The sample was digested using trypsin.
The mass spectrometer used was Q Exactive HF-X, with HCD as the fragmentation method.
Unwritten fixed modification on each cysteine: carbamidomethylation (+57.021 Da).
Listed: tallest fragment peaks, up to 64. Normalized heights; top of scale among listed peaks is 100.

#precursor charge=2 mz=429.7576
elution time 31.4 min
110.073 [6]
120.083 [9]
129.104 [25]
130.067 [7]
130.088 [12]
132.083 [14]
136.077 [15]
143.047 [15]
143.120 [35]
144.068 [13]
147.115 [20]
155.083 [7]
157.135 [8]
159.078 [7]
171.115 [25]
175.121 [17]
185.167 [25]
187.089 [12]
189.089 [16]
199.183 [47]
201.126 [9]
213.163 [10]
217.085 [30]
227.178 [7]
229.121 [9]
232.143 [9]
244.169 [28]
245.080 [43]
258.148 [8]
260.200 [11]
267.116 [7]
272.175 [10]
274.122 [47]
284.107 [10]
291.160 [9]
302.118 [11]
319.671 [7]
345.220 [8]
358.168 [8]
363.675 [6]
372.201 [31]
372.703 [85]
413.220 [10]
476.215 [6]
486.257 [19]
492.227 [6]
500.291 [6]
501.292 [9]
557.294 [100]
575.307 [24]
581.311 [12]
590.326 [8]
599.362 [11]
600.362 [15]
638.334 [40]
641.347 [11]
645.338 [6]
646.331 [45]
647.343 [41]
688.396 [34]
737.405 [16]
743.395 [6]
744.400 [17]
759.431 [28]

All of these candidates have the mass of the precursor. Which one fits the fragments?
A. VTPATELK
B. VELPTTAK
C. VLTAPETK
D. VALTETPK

Option D.

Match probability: 99%
Annotation:
143.120	a2
688.396	y6
759.431	y7
244.169	y2
171.115	b2
129.104	y1-H2O
575.307	y5
147.115	y1
130.088	y1-NH3
229.121	y4-NH3^2+
345.220	y3